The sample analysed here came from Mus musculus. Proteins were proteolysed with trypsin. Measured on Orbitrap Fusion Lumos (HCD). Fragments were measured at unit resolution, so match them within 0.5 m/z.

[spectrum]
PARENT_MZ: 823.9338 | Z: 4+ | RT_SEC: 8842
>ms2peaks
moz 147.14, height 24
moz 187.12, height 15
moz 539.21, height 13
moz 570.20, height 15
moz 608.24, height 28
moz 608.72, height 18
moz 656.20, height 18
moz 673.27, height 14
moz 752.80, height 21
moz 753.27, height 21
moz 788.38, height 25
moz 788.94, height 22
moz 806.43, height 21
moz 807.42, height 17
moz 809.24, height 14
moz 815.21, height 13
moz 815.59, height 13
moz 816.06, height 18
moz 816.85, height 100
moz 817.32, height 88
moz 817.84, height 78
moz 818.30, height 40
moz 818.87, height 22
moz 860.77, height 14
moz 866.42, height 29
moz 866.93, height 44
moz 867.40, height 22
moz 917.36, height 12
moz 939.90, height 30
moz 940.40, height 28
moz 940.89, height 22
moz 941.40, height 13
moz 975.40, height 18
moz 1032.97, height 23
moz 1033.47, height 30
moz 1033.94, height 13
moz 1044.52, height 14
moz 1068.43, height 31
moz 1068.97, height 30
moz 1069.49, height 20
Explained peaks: y14^2 (752.80), y15^2 +A (788.38), y16^2 +G (816.85), y17^2 +V (866.93), y18^2 +F (939.90), y20^2 +DA (1033.47), y21^2 +A (1068.97), b2 +VS (187.12), b7 (656.20), b11 (1044.52), b6-18 or y16-18^3 (539.21), y19^2 or b20^2 (975.40)
Plausible peptides:
1. VSVAEAVSSLTIADAFVGAC(+57.02)EGPAPPRPALPSR: 90%
Monoisotopic mass: 3291.6922 Da
Explained intensity: 34%
Backbone bonds with an ion: 10 of 32
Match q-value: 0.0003
Species: Mus musculus